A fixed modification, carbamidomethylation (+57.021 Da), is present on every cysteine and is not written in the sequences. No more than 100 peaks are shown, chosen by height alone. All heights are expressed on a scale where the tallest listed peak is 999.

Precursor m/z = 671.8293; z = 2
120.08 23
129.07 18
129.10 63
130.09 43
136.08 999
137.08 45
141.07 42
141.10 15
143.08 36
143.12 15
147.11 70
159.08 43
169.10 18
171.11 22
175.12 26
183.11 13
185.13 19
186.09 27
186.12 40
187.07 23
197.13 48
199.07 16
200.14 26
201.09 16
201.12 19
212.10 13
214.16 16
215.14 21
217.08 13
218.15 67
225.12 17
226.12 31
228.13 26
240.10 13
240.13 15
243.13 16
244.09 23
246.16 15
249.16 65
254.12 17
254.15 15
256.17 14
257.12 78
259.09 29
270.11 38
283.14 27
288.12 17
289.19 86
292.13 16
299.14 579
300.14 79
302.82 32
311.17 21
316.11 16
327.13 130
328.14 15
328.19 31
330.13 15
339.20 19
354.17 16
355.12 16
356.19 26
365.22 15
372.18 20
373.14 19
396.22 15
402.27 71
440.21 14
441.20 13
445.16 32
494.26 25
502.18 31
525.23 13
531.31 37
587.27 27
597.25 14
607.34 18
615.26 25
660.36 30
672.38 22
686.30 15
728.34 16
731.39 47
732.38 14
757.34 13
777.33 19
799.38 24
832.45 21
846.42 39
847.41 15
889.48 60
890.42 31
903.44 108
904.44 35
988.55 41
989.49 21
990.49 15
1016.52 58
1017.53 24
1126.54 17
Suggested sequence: YYLGN(deam)AEEIAAK (secure)
Molecular formula: C61H91N13O21; Precursor mass error: -0.9 ppm; Intensity explained: 69%; Bonds covered: 10 of 11; Taxon: Proteus mirabilis
Peak assignments:
129.10: y1-H2O
130.09: y1-NH3
136.08: imm Y
137.08: imm Y 13C
143.08: int(AA)
143.12: int(LG-CO)
147.11: y1
159.08: int(N(deam)A-CO)
171.11: int(LG)
185.13: int(IA)
187.07: int(N(deam)A)
200.14: y2-H2O
201.09: int(AE)
201.12: y2-NH3
215.14: int(EI-CO)
218.15: y2
225.12: int(EI-H2O)
243.13: int(EI)
244.09: int(GN(deam)A)
256.17: int(IAA)
259.09: int(EE)
289.19: y3
299.14: a2
300.14: a2 13C
316.11: int(N(deam)AE)
327.13: b2
328.14: b2 13C
330.13: int(AEE)
354.17: int(EEI-H2O)
372.18: int(EEI)
373.14: int(GN(deam)AE)
402.27: y4
440.21: b3
445.16: int(N(deam)AEE)
531.31: y5
660.36: y6
731.39: y7
846.42: y8
903.44: y9
904.44: y9 13C
1016.52: y10
1017.53: y10 13C

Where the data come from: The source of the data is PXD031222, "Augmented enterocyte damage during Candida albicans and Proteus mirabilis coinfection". Organisms in this study: Candida albicans and Proteus mirabilis HI4320. Experimental condition: strain: HI4320; medium: KBM cell culture medium; treatment: none (unconditioned medium); time: 5 h. Cleavage enzyme: trypsin. Mass spectrometer used: Q Exactive HF.